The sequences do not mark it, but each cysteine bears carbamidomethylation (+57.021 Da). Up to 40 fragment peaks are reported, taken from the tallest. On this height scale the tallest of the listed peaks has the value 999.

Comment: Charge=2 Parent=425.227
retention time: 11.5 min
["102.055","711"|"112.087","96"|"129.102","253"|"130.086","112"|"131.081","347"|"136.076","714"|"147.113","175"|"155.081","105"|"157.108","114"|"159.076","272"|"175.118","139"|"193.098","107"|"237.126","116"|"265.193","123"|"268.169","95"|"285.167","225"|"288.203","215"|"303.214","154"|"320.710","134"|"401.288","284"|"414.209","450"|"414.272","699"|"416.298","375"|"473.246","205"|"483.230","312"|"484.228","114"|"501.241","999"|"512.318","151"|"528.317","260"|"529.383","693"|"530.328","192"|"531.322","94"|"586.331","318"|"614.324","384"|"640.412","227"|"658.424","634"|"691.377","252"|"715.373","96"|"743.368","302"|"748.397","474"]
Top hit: TGYNPGLK, firm
Modified residues: none; Formula: C38H60N10O12; Theoretical neutral mass: 848.4392 Da; Explained intensity: 30%; Termini: one end was not made by the enzyme; Residues whose order the peaks leave open: P5-L7
Annotation: 129.10 [y1-H2O]; 130.09 [y1-NH3]; 131.08 [a2]; 136.08 [Imm-Y]; 147.11 [y1]; 159.08 [b2]; 414.27 [y4]; 528.32 [y5]; 691.38 [y6]; 748.40 [y7]

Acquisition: Enzyme: trypsin. Mass spectrometer: Orbitrap Exploris 480.